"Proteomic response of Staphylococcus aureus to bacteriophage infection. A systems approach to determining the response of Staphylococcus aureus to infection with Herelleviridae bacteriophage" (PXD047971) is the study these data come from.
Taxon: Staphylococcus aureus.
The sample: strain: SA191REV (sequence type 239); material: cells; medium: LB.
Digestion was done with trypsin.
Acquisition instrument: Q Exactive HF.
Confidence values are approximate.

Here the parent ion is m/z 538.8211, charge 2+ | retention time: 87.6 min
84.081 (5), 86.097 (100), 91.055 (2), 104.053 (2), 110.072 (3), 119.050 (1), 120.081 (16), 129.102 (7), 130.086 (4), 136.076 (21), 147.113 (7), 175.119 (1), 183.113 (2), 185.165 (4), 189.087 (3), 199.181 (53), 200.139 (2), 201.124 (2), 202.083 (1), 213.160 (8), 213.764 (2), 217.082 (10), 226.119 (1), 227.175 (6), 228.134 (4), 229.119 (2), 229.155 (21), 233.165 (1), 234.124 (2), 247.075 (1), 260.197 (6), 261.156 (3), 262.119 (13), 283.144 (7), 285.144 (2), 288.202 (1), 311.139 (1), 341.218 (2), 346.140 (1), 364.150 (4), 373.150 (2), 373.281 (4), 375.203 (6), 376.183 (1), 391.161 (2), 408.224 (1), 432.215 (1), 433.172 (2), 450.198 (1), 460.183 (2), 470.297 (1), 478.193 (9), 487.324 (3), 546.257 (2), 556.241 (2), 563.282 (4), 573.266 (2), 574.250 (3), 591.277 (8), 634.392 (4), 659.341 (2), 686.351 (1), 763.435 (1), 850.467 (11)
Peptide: LISEFNLLK
P(correct): 99%
Not ruled out: none in contention
Molecular formula: C51H85N11O14 | Error: -0.1 ppm | Explained intensity: 71% | Bond coverage: 7 of 8 | Precursor neutral mass: 1075.628 Da | Order taken from the database: none
Peak labels: imm(K-NH3) 84.08 | imm(L/I) 86.10 | imm(F) 120.08 | y1-H2O 129.10 | y1-NH3 130.09 | y1 147.11 | internal IS-H2O 183.11 | internal SE-CO 189.09 | a2 199.18 | internal NL-CO 200.14 | internal IS 201.12 | internal SE 217.08 | b2 227.18 | internal NL 228.13 | internal FN-CO 234.12 | y2 260.20 | internal FN 262.12 | internal NLL 341.22 | internal SEF-H2O 346.14 | internal SEF 364.15 | internal EFN-H2O 373.15 | y3 373.28 | internal FNL 375.20 | internal EFN 391.16 | y4-NH3 470.30 | internal SEFN 478.19 | y4 487.32 | y5 634.39 | b6-H2O 686.35 | y6 763.44 | y7 850.47